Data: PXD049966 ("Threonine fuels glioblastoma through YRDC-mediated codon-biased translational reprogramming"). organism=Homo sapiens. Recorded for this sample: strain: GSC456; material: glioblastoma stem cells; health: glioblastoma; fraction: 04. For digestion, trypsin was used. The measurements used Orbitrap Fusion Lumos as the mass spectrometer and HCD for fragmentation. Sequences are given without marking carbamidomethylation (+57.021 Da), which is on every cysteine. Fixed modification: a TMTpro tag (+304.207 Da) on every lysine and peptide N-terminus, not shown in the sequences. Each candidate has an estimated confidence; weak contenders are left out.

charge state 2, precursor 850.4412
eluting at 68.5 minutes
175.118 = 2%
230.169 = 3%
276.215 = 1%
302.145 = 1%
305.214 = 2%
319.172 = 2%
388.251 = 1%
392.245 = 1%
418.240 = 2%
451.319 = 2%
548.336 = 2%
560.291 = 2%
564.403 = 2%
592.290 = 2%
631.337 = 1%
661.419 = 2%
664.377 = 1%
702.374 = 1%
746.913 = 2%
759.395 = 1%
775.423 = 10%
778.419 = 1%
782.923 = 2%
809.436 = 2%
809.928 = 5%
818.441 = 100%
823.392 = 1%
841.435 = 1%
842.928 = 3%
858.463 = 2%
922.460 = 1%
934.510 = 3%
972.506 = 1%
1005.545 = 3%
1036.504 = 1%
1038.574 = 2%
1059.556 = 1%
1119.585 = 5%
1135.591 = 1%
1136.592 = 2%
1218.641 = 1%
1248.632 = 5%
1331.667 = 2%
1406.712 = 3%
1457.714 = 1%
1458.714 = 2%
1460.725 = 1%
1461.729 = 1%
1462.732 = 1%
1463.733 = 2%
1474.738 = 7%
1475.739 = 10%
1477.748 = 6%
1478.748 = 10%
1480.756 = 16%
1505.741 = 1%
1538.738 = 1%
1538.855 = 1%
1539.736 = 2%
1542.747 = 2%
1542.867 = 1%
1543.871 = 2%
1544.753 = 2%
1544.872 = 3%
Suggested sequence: M[Oxidation]ENAGVNFVVSGR
Probability: 0.90
Modified residues: oxidation on M1 | Elemental formula: C66[13C]7H119N19[15N]2O23S | Error: -0.3 ppm | Cleavages seen: 10 of 12 | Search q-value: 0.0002 | Order not fixed by the main ion series: F8-V9, S11-G12
Marked peaks:
175.118 = 2% (y1)
230.169 = 3% (unknown)
276.215 = 1% (unknown)
302.145 = 1% (y3-NH3)
305.214 = 2% (intact tag)
319.172 = 2% (y3)
388.251 = 1% (unknown)
392.245 = 1% (unknown)
418.240 = 2% (y4)
451.319 = 2% (unknown)
548.336 = 2% (unknown)
560.291 = 2% (unknown)
564.403 = 2% (unknown)
592.290 = 2% (unknown)
631.337 = 1% (b3-CH4SO)
661.419 = 2% (unknown)
664.377 = 1% (y6)
702.374 = 1% (b4-CH4SO)
746.913 = 2% (unknown)
759.395 = 1% (b5-CH4SO)
775.423 = 10% (unknown)
778.419 = 1% (y7)
782.923 = 2% (unknown)
809.436 = 2% (unknown)
809.928 = 5% (unknown)
818.441 = 100% (precursor-CH4SO^2)
823.392 = 1% (b5)
841.435 = 1% (precursor-H2O^2)
842.928 = 3% (unknown)
858.463 = 2% (b6-CH4SO)
922.460 = 1% (b6)
934.510 = 3% (y9)
972.506 = 1% (b7-CH4SO)
1005.545 = 3% (y10)
1036.504 = 1% (b7)
1038.574 = 2% (unknown)
1059.556 = 1% (unknown)
1119.585 = 5% (y11)
1135.591 = 1% (unknown)
1136.592 = 2% (unknown)
1218.641 = 1% (b9-CH4SO)
1248.632 = 5% (y12)
1331.667 = 2% (unknown)
1406.712 = 3% (unknown)
1457.714 = 1% (unknown)
1458.714 = 2% (unknown)
1460.725 = 1% (unknown)
1461.729 = 1% (unknown)
1462.732 = 1% (unknown)
1463.733 = 2% (unknown)
1474.738 = 7% (unknown)
1475.739 = 10% (unknown)
1477.748 = 6% (unknown)
1478.748 = 10% (unknown)
1480.756 = 16% (unknown)
1505.741 = 1% (unknown)
1538.738 = 1% (unknown)
1538.855 = 1% (unknown)
1539.736 = 2% (unknown)
1542.747 = 2% (unknown)
1542.867 = 1% (unknown)
1543.871 = 2% (unknown)
1544.753 = 2% (unknown)
1544.872 = 3% (unknown)
Probably co-isolated: SGVISGGASDLK, 2+, precursor 850.00. Ions: y1 451.319, b3 548.336, y2 564.403, b4 661.419, y8 1038.574, b10 1135.591